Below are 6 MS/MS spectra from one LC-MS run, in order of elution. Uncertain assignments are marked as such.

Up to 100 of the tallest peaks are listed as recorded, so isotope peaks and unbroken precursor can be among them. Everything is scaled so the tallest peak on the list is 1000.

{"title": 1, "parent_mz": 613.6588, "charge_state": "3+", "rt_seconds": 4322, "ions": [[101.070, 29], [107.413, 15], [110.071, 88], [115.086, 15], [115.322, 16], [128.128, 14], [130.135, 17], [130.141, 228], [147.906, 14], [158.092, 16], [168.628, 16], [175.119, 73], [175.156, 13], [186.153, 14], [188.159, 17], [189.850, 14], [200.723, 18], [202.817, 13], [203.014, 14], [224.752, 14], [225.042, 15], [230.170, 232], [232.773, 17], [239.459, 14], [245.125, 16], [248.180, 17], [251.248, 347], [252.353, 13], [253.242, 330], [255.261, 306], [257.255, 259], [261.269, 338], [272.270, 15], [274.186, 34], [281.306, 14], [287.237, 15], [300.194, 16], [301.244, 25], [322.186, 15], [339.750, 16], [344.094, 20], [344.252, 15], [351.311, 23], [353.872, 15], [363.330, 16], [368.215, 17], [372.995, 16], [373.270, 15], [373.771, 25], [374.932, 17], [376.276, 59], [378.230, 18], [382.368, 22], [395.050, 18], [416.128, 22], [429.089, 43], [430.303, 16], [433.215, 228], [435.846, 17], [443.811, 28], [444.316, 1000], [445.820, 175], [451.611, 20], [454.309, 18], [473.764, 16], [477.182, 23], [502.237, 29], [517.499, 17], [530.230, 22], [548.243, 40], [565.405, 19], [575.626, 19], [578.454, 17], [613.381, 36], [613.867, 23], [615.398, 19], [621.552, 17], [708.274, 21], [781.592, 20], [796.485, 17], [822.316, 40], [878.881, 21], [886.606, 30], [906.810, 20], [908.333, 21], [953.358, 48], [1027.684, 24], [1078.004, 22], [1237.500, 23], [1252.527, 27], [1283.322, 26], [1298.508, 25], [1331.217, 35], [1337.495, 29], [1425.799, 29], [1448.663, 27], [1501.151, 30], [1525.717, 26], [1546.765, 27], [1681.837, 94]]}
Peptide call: none found

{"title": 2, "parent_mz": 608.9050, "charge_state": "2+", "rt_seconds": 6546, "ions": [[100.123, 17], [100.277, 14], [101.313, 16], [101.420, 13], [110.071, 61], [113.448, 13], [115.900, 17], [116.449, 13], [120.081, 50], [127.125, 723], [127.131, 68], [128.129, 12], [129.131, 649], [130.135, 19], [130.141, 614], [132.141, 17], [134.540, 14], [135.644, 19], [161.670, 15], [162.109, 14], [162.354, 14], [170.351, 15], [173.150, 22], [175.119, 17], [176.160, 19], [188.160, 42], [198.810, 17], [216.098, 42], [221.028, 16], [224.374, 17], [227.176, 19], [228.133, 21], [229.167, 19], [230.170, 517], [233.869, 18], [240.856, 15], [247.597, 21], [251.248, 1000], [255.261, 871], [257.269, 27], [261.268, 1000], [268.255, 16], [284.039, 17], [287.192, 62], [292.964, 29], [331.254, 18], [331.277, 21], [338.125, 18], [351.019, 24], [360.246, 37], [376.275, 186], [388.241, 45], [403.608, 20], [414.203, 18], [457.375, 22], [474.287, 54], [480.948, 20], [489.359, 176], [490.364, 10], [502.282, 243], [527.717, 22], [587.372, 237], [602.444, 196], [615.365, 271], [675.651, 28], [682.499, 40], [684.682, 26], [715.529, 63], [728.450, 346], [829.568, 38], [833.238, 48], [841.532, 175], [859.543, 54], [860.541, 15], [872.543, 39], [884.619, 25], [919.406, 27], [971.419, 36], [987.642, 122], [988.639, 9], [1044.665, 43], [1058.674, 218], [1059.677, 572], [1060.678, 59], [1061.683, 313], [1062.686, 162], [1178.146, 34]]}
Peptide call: (+229.16)-GTNILLK(+229.16)
Confidence: 65%
Could also be: (+229.16)-GTNLLLK(+229.16), 20%
The I/L forms fit the peaks equally well.
Interpreted peaks under the best match: 127.125 -> tag reporter, 129.131 -> tag reporter, 130.141 -> tag reporter, 230.170 -> tag ion, 728.450 -> b5, 615.365 -> b4, 502.282 -> b3, 587.372 -> a4, 602.444 -> y3, 376.275 -> y1, 489.359 -> y2, 841.532 -> b6, 127.131 -> tag reporter, 715.529 -> y4, 287.192 -> b1, 474.287 -> a3, 388.241 -> b2, 829.568 -> y5, 360.246 -> a2, 130.135 -> tag reporter, 128.129 -> tag reporter, 490.364 -> y2 13C

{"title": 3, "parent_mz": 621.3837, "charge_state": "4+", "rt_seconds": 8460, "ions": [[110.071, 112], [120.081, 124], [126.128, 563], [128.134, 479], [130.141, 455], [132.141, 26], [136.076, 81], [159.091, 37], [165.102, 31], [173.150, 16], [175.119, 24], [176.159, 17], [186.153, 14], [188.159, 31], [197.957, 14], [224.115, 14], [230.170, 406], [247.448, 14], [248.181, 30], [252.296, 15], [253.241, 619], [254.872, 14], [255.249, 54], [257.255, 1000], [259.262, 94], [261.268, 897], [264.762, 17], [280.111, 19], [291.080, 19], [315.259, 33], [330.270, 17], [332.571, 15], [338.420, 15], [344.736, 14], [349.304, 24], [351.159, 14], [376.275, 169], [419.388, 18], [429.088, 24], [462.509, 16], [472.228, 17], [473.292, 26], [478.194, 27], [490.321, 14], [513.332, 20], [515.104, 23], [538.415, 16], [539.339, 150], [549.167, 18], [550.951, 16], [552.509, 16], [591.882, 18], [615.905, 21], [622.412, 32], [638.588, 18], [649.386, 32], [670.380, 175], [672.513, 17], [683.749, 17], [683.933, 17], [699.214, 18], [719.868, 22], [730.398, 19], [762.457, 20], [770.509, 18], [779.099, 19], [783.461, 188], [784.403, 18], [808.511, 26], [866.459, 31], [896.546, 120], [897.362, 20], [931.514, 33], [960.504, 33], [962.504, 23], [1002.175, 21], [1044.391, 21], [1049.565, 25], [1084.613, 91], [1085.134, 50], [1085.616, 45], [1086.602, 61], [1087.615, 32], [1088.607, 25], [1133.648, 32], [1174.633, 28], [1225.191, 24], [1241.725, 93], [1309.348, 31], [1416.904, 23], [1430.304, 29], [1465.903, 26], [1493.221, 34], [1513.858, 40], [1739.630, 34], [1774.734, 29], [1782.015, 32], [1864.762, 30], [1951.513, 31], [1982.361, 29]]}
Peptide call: (+229.16)-IK(+229.16)DEGDK(+229.16)LILMYK(+229.16)
Confidence: 95%
Theoretical neutral mass: 2481.5052 Da
Interpreted peaks: 126.128 -> tag reporter, 128.134 -> tag reporter, 130.141 -> tag reporter, 230.170 -> tag ion, 783.461 -> y4, 670.380 -> y3, 376.275 -> y1, 539.339 -> y2, 896.546 -> y5, 136.076 -> Y immonium, 315.259 -> a1, 672.513 -> a2

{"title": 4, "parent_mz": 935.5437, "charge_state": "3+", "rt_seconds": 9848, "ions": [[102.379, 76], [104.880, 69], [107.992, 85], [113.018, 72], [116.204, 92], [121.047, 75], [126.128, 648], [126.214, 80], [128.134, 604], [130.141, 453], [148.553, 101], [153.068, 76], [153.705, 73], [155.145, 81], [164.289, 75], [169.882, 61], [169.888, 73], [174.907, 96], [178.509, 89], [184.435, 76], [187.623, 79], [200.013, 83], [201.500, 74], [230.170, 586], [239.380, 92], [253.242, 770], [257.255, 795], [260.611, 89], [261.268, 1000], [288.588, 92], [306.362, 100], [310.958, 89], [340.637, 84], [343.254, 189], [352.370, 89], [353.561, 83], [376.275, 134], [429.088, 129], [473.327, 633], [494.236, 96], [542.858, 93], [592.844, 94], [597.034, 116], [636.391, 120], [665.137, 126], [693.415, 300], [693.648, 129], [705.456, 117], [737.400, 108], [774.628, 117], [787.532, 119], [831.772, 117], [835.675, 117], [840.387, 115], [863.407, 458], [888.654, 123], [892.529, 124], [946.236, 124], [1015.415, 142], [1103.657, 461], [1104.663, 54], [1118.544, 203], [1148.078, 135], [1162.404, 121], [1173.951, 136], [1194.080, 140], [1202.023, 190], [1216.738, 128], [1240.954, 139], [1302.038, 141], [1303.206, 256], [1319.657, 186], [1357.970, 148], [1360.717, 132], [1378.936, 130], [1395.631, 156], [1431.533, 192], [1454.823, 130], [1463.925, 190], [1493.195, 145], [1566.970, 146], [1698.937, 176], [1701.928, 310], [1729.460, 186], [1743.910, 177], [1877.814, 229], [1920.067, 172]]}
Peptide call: (+229.16)-GGFAGEDK(+229.16)PSAIIPTIVGYPK(+229.16)
Confidence: 90%
Theoretical neutral mass: 2803.6093 Da
Interpreted peaks: 126.128 -> tag reporter, 473.327 -> y2, 128.134 -> tag reporter, 230.170 -> tag ion, 1103.657 -> y8, 863.407 -> b7, 130.141 -> tag reporter, 1701.928 -> b13, 693.415 -> y4, 1566.970 -> y13-H2O, 376.275 -> y1, 1216.738 -> y9, 636.391 -> y3, 1104.663 -> y8 13C

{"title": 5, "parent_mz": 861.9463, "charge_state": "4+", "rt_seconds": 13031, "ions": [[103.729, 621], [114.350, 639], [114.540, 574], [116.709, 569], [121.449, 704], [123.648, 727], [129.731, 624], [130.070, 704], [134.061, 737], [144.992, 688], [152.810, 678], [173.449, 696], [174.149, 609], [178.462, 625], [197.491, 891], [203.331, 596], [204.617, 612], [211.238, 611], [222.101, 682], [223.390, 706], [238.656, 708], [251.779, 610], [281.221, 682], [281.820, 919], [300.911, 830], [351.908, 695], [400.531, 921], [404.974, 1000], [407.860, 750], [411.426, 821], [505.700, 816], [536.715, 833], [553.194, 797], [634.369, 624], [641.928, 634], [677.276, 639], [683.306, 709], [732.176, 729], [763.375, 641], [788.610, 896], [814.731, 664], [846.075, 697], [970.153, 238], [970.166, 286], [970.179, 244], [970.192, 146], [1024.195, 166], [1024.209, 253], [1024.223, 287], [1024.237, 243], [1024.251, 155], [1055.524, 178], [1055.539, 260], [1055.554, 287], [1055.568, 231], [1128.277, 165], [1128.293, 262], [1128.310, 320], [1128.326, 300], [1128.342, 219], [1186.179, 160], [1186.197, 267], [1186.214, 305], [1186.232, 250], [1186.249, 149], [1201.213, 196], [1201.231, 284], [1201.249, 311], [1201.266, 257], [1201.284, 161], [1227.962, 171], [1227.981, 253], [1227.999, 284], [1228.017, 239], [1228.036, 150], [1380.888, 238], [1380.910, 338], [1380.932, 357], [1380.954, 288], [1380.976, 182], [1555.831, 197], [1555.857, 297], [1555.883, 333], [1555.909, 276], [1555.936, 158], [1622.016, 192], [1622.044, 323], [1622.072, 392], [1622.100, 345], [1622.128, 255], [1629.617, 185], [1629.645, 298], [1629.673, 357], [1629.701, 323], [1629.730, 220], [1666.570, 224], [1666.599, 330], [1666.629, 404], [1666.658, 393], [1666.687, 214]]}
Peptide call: unknown

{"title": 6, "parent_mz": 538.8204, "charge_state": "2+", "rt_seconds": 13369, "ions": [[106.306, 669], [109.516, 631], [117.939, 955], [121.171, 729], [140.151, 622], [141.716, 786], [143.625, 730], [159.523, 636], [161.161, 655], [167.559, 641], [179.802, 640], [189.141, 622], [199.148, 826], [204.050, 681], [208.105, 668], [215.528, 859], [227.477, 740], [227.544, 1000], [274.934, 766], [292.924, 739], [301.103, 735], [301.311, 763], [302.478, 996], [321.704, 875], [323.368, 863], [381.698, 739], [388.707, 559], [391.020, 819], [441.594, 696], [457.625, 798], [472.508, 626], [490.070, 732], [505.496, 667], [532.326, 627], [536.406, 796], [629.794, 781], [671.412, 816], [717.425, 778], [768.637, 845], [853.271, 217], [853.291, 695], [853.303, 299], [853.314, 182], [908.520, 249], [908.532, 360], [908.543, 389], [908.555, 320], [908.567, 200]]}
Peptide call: not identified

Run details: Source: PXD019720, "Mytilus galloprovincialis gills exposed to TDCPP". Sample origin: Mytilus galloprovincialis. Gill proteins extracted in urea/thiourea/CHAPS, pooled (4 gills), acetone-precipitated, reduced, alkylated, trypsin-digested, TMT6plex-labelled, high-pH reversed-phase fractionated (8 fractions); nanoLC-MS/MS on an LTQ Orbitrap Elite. The sample: run type: fraction series; material: gills; mixed conditions: control, solvent control (acetone) and TDCPP 10 µg/L at 7 and 28 days; extract: high pH reversed-phase peptide fraction; fraction: fraction 7. Protease for the digest: trypsin. Acquired on LTQ Orbitrap Elite.